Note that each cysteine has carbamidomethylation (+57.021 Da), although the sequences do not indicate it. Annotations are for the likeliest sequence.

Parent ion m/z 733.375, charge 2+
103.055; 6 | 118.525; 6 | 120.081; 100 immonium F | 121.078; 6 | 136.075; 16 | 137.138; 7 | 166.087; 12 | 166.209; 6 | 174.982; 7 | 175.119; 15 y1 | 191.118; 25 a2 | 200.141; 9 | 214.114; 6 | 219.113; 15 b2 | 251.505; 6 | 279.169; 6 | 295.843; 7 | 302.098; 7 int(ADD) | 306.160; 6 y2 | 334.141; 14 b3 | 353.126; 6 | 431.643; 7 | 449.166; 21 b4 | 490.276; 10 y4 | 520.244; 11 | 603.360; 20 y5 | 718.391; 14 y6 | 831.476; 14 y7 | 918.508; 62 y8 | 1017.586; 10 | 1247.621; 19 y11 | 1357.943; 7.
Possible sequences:
* FADDVSLDIIAMR (0.99)
PTMs: none
Molecular formula: C64H104N16O21S
Calculated monoisotopic mass: 1464.7283 Da
Share of listed intensity explained: 71%
Bond coverage: 10 of 12
Species: Physcomitrium patens
Measured neutral mass: 1464.735 Da

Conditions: Source organism: Physcomitrium patens. The sample: material: protonema; treatment: low light; mixed genotypes: wild type background (plastid roGFP2 sensor line) and gr1 knockout. Peptides were produced with trypsin as the protease. Fragmentation: HCD; instrument: Q Exactive.